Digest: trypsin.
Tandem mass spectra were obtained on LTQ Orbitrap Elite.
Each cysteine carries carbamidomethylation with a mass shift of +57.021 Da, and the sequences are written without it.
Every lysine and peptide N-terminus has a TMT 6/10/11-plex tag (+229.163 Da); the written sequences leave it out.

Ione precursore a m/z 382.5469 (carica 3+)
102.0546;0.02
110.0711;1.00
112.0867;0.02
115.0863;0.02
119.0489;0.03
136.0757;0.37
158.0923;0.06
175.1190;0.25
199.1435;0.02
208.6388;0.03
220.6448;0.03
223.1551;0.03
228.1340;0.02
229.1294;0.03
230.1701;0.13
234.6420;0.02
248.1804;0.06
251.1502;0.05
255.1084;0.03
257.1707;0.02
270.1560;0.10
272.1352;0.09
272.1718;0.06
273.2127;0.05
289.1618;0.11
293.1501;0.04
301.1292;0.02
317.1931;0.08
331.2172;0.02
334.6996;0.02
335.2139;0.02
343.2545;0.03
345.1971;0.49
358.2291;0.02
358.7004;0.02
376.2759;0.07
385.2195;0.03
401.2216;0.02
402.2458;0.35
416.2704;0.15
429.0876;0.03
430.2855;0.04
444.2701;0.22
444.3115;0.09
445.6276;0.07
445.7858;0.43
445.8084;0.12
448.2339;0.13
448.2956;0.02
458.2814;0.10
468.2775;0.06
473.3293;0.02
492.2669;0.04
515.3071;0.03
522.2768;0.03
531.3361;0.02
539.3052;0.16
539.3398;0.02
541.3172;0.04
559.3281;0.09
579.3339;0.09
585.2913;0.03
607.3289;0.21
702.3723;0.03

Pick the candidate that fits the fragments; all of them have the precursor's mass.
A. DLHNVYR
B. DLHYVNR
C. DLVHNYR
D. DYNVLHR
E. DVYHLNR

E = DVYHLNR. The matched b and y ions number 4 for A, 5 for B, 4 for C, 3 for D and 10 for E.

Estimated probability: 99%
Peak annotations:
* 110.07 = imm(H)
* 112.09 = imm(R-NH3)
* 136.08 = imm(Y)
* 158.09 = y1-NH3
* 175.12 = y1
* 223.16 = HL-CO internal
* 228.13 = LN internal
* 230.17 = cleaved tag
* 251.15 = HL internal
* 270.16 = y4(2+)
* 272.14 = y2-NH3
* 289.16 = y2
* 301.13 = YH internal
* 345.20 = b1
* 385.22 = y3-NH3
* 401.22 = y6(2+)
* 402.25 = y3
* 416.27 = a2
* 444.27 = b2
* 522.28 = y4-NH3
* 539.31 = y4
* 579.33 = a3
* 607.33 = b3
* 702.37 = y5